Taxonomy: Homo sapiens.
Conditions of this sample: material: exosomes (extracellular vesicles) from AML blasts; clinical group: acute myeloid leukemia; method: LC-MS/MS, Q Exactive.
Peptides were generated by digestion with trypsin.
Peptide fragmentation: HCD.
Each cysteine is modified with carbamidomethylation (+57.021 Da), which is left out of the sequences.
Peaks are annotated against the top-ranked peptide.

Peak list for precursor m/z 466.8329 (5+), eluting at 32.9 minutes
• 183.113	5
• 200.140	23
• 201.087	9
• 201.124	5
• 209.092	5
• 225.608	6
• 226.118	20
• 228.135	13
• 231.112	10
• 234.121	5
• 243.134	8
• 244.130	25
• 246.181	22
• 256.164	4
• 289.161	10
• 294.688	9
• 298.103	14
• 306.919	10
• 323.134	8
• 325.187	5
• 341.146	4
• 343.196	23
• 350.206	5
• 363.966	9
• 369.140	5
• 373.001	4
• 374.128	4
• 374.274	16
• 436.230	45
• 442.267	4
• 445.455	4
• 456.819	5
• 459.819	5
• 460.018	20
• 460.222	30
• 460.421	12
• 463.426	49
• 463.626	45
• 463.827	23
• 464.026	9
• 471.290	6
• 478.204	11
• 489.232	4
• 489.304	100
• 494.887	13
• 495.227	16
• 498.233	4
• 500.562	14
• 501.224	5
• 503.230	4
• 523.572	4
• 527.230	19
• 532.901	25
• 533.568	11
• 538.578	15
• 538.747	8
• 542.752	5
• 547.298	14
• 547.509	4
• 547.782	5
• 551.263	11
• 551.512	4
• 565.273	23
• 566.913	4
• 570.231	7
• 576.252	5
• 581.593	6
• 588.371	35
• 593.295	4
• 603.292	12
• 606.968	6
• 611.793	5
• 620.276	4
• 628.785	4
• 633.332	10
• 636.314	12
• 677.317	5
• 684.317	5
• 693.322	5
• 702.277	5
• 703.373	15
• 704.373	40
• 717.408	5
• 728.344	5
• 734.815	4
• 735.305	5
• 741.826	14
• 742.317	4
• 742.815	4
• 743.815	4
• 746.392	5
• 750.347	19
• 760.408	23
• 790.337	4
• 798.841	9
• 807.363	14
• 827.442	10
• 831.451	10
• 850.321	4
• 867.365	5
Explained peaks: 489.304 (y4) | 463.426 (precursor-NH3(5+)) | 463.626 (precursor-NH3(5+) iso1) | 588.371 (y5) | 244.130 (b2) | 463.827 (precursor-NH3(5+) iso2) | 343.196 (int. VDK) | 246.181 (y2) | 226.118 (b2-H2O) | 750.347 (b12(2+)) | 495.227 (b4) | 374.274 (y3) | 538.578 (b13(3+)) | 500.562 (b12(3+)) | 741.826 (b12-NH3(2+)) | 807.363 (b13(2+)) | 603.292 (y10-NH3(2+)) | 478.204 (b4-NH3) | 831.451 (y7) | 798.841 (b13-NH3(2+)) | 464.026 (precursor-NH3(5+) iso3) | 294.688 (y5(2+)) | 471.290 (y4-H2O) | 581.593 (b14(3+)) | 350.206 (y6-H2O(2+)) | 611.793 (y10(2+)) | 735.305 (b6-NH3) | 867.365 (b7) | 684.317 (b11-NH3(2+)) | 717.408 (y6) | 489.232 (b8-H2O(2+)) | 442.267 (int. VDKV) | 498.233 (b8(2+)) | 850.321 (b7-NH3) | 341.146 (b3-NH3)
Peptide matches:
#1 KN[Deamidated]NHQEDKIEFDNEVDKVK [likely]
#2 KNN[Deamidated]HQEDKIEFDNEVDKVK [unlikely]
These differ only in where the modification sits.
Protein: Receptor-type tyrosine-protein phosphatase C (PTPRC, P08575) | Protein positions: 1238-1256 | Species: Homo sapiens